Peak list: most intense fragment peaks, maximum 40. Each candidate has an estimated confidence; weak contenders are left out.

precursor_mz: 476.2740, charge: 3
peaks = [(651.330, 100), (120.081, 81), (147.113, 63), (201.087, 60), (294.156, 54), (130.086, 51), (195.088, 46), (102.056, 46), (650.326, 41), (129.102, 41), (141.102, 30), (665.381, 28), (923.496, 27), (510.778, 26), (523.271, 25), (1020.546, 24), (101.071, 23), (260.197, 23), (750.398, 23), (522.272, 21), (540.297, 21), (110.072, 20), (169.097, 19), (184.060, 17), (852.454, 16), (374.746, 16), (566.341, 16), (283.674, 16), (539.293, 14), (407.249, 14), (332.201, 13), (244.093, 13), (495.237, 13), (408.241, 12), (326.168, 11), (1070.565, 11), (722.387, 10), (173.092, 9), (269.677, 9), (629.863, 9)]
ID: PALRQPLEDFLK 0.99
Matched intensity: 56% | Bond coverage: 8 of 11 | Order taken from the database: L3-Q5, E8-D9
Fragment annotation: 101.071 immonium Q, 102.056 immonium E, 120.081 immonium F, 129.102 y(1)-H2O+, 130.086 y(1)-NH3+, 141.102 a(2)+, 147.113 y(1)+, 169.097 b(2)+, 260.197 y(2)+, 283.674 b(5)++, 326.168 y(5)++, 332.201 b(6)++, 510.778 b(9)++, 566.341 b(5)+, 629.863 y(10)++, 651.330 y(5)+, 665.381 y(11)++, 1020.546 b(9)+

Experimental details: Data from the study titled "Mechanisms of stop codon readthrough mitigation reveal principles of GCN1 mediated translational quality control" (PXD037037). The study's record names Caenorhabditis elegans and Homo sapiens. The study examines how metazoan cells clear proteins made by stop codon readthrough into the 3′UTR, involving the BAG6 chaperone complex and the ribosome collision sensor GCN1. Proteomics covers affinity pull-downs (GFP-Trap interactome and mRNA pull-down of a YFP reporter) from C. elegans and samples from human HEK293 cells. The proteins had been digested by trypsin. These are HCD spectra acquired on Q Exactive HF.